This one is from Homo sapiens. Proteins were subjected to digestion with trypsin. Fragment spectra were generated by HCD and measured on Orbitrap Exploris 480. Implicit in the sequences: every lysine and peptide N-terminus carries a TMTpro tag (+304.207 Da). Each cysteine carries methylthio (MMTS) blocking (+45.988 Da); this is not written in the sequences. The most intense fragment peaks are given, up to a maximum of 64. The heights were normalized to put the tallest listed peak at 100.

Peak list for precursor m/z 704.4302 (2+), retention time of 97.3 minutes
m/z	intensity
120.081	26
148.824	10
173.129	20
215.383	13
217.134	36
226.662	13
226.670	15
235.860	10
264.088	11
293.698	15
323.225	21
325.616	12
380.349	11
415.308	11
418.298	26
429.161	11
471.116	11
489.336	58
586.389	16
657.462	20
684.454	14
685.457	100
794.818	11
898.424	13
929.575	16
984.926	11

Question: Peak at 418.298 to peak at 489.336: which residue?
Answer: The gap equals 71.038 and corresponds to alanine (A), which has a residue mass of 71.037.

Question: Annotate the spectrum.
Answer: 418.298 = b(1) +L; 489.336 = b(2) +A; 586.389 = b(3) +P; 685.457 = b(4) +V; 929.575 = b(6) +PF; 657.462 = a(4); 120.081 = imm F

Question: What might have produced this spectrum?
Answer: LAPVPFFSLL (firm, 99%)